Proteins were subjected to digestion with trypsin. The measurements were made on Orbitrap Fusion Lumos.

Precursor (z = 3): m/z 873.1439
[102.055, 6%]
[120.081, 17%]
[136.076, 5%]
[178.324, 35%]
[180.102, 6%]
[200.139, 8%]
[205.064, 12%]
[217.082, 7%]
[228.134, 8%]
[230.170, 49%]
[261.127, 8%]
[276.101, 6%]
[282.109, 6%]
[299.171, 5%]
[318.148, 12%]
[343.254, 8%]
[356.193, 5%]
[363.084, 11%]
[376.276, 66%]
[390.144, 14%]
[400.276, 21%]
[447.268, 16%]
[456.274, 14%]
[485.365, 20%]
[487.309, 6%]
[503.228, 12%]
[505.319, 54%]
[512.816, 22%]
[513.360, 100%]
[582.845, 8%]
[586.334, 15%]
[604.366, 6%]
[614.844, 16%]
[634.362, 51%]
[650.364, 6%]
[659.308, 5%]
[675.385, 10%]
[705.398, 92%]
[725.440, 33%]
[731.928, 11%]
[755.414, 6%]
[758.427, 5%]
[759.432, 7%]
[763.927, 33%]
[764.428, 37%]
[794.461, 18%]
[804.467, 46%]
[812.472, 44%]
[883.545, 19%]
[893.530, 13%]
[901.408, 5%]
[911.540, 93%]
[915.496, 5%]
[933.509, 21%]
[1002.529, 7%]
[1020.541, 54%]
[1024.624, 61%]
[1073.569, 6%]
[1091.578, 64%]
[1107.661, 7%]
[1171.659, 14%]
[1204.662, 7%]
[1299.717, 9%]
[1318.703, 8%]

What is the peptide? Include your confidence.
  (tmt)-LGIPMSVLMGANIASEVAEEK(tmt): 90%

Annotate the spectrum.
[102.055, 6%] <imm(E)>
[120.081, 17%] <?>
[136.076, 5%] <?>
[178.324, 35%] <?>
[180.102, 6%] <?>
[200.139, 8%] <internal NI-CO>
[205.064, 12%] <?>
[217.082, 7%] <internal SE>
[228.134, 8%] <internal NI>
[230.170, 49%] <tag ion>
[261.127, 8%] <?>
[276.101, 6%] <?>
[282.109, 6%] <?>
[299.171, 5%] <internal ANI>
[318.148, 12%] <internal MSV>
[343.254, 8%] <b1+>
[356.193, 5%] <internal GANI>
[363.084, 11%] <?>
[376.276, 66%] <y1+>
[390.144, 14%] <?>
[400.276, 21%] <b2+>
[447.268, 16%] <?>
[456.274, 14%] <?>
[485.365, 20%] <a3+>
[487.309, 6%] <y2-H2O+>
[503.228, 12%] <?>
[505.319, 54%] <y2+>
[512.816, 22%] <?>
[513.360, 100%] <b3+>
[582.845, 8%] <?>
[586.334, 15%] <?>
[604.366, 6%] <?>
[614.844, 16%] <?>
[634.362, 51%] <y3+>
[650.364, 6%] <?>
[659.308, 5%] <?>
[675.385, 10%] <?>
[705.398, 92%] <y4+>
[725.440, 33%] <?>
[731.928, 11%] <?>
[755.414, 6%] <?>
[758.427, 5%] <?>
[759.432, 7%] <?>
[763.927, 33%] <?>
[764.428, 37%] <?>
[794.461, 18%] <?>
[804.467, 46%] <y5+>
[812.472, 44%] <?>
[883.545, 19%] <?>
[893.530, 13%] <?>
[901.408, 5%] <?>
[911.540, 93%] <?>
[915.496, 5%] <y6-H2O+>
[933.509, 21%] <y6+>
[1002.529, 7%] <y7-H2O+>
[1020.541, 54%] <y7+>
[1024.624, 61%] <?>
[1073.569, 6%] <y8-H2O+>
[1091.578, 64%] <y8+>
[1107.661, 7%] <?>
[1171.659, 14%] <?>
[1204.662, 7%] <y9+>
[1299.717, 9%] <?>
[1318.703, 8%] <y10+>

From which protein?
Glycerol-3-phosphate dehydrogenase [NAD(+)], cytoplasmic (Gpd1, P13707), residues 140 to 160.

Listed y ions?
y1, y2, y3, y4, y5, y6, y7, y8, y9 and y10.

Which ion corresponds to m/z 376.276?
The ion at m/z 376.276 is y1+, corresponding to the last residue (K), charge 1+.